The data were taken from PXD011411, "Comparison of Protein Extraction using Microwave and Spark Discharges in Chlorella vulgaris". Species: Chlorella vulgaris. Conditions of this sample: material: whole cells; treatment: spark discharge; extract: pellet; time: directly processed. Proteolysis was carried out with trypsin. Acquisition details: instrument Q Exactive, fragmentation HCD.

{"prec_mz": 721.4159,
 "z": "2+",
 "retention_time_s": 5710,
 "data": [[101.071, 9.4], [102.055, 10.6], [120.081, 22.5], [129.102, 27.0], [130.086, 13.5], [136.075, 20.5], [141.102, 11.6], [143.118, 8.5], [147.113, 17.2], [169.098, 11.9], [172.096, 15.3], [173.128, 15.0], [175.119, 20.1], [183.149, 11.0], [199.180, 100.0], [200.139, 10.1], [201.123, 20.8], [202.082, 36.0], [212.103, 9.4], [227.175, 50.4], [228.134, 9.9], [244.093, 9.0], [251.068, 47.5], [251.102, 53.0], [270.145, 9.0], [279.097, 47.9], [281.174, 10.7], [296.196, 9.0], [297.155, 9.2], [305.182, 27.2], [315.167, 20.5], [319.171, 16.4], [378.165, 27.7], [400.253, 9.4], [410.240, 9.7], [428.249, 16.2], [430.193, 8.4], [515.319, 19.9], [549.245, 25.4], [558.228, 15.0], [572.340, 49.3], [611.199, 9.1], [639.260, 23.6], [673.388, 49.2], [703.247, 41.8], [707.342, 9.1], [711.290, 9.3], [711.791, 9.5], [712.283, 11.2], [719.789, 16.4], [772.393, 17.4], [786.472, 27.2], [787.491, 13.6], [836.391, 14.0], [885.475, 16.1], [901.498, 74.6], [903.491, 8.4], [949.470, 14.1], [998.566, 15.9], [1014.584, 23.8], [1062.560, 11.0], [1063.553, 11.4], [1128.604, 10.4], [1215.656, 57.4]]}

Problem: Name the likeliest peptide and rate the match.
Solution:
  ILSNIDLTGPIGTK - 99%

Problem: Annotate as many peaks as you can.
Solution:
* 129.102 = y1-H2O
* 130.086 = y1-NH3
* 147.113 = y1
* 173.128 = internal LS-CO
* 199.180 = a2
* 200.139 = internal NI-CO
* 201.123 = internal LS
* 202.082 = internal SN
* 227.175 = b2
* 228.134 = internal NI
* 296.196 = b3-H2O
* 297.155 = internal LSN-H2O
* 305.182 = y3
* 315.167 = internal LSN
* 400.253 = y4-H2O
* 410.240 = b4-H2O
* 428.249 = b4
* 430.193 = internal SNID
* 515.319 = y5
* 572.340 = y6
* 673.388 = y7
* 786.472 = y8
* 901.498 = y9
* 1014.584 = y10
* 1215.656 = y12
Another precursor seems to contribute: DYVLLEM[+15.9949]QIGSR/2 at m/z 720.36, with y1 175.119, b2 279.097, y3 319.171, b3 378.165, y7 836.391, y8 949.470, y9 1062.560